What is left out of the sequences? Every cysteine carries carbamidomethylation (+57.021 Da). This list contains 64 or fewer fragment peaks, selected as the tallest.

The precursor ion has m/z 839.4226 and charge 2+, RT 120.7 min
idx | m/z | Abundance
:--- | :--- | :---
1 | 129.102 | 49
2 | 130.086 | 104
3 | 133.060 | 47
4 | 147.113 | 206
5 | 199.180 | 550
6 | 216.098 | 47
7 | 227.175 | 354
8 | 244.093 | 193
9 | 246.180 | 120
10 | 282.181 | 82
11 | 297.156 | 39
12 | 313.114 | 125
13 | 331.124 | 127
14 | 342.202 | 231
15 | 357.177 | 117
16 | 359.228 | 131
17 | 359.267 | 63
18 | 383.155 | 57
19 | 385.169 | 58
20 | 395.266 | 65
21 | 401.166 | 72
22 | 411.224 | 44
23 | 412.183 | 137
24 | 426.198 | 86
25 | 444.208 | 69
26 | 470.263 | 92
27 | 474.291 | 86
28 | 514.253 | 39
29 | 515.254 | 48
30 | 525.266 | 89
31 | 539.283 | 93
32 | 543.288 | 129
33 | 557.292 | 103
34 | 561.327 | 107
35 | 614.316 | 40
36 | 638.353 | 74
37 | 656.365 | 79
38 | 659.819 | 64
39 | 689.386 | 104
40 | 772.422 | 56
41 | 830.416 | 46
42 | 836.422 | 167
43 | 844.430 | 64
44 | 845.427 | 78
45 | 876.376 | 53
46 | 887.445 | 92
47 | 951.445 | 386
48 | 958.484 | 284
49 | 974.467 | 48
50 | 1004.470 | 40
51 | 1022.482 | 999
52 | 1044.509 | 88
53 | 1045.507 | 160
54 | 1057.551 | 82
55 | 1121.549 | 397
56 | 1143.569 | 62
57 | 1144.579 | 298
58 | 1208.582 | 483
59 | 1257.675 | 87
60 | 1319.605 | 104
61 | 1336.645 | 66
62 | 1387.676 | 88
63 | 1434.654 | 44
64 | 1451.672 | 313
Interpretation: ILDQSVADM[Oxidation]QSDLVK
Conf.: very high
Other possibilities: nothing close
Mods: oxidation on M9; Molecular formula: C70H120N18O27S; Calculated mass: 1676.8291 Da; Matched intensity: 80%; Precursor neutral mass: 1676.831 Da
Annotated peaks:
- 129.102: y(1)-H2O
- 130.086: y(1)-NH3
- 147.113: y(1)
- 199.180: a(2)
- 216.098: QS internal
- 227.175: b(2)
- 244.093: DQ internal
- 246.180: y(2)
- 313.114: DQS-H2O internal
- 331.124: DQS internal
- 342.202: b(3)
- 357.177: LDQ internal
- 359.267: y(3)
- 444.208: LDQS internal
- 470.263: b(4)
- 474.291: y(4)
- 539.283: b(5)-H2O
- 557.292: b(5)
- 561.327: y(5)
- 638.353: b(6)-H2O
- 656.365: b(6)
- 659.819: y(12)-H2O^2+
- 689.386: y(6)
- 772.422: y(7)-CH4SO
- 830.416: p-H2O^2+
- 836.422: y(7)
- 887.445: y(8)-CH4SO
- 951.445: y(8)
- 958.484: y(9)-CH4SO
- 1004.470: y(9)-H2O
- 1022.482: y(9)
- 1057.551: y(10)-CH4SO
- 1121.549: y(10)
- 1144.579: y(11)-CH4SO
- 1208.582: y(11)
- 1319.605: y(12)-NH3
- 1336.645: y(12)
- 1387.676: y(13)-CH4SO
- 1434.654: y(13)-NH3
- 1451.672: y(13)

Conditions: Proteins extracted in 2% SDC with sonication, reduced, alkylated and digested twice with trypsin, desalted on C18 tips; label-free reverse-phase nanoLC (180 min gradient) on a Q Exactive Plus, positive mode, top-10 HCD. Sample details: organism: Synechococcus; treatment: cyanophage infection. Enzymatic digestion was performed using trypsin. The experiment used HCD for fragmentation.